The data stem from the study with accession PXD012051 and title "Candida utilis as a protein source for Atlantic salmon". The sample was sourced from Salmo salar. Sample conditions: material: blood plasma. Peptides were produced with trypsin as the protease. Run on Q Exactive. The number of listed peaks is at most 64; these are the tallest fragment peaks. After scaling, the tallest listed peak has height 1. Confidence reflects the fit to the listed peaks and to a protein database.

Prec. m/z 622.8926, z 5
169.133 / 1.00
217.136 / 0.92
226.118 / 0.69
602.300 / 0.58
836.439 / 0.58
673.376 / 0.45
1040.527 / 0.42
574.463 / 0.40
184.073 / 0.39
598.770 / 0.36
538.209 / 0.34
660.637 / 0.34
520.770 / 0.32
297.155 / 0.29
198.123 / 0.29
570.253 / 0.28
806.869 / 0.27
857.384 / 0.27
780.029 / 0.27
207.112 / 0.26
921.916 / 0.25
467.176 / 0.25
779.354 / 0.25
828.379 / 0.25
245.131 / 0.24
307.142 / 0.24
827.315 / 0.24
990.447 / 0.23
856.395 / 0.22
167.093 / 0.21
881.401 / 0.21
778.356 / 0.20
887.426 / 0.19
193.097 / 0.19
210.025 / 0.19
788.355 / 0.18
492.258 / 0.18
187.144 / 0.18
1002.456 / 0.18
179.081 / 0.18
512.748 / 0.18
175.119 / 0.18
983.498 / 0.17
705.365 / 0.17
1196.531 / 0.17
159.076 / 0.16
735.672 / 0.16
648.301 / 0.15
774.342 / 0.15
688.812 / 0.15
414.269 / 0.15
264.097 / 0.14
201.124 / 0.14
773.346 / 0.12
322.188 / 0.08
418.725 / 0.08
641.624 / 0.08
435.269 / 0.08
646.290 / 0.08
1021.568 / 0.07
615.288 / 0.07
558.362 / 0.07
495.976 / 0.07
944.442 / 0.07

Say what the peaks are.
217.136: a2
245.131: b2
297.155: internal PQA
307.142: y2
322.188: internal LHA
467.176: y3
538.209: y4
598.770: y9++
648.301: y10++
660.637: y16+++
779.354: y19+++
788.355: y6
806.869: y13++
828.379: y20+++
856.395: y14++
857.384: y21+++
887.426: y7
921.916: y15++
990.447: y16++
1002.456: y8
1196.531: y9

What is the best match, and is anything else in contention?
IMPQASFDQLHMVSETVH[Carbamidomethyl]DVLHAC[Carbamidomethyl]C[Carbamidomethyl]K
P(correct): 0.85
Alternatives: other (confidence 0.15)

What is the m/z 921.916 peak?
The peak at m/z 921.916 is the ion y15++, which here means the last 15 residues (MVSETVHDVLHACCK), charge 2+.

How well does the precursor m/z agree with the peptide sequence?
We calculate m/z 622.8921, so the error is +0.8 ppm.

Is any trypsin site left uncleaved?
No missed cleavages.

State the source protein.
Albumin 1 (alb1, P21848), residues 436 to 461 (shared; other genes: 1).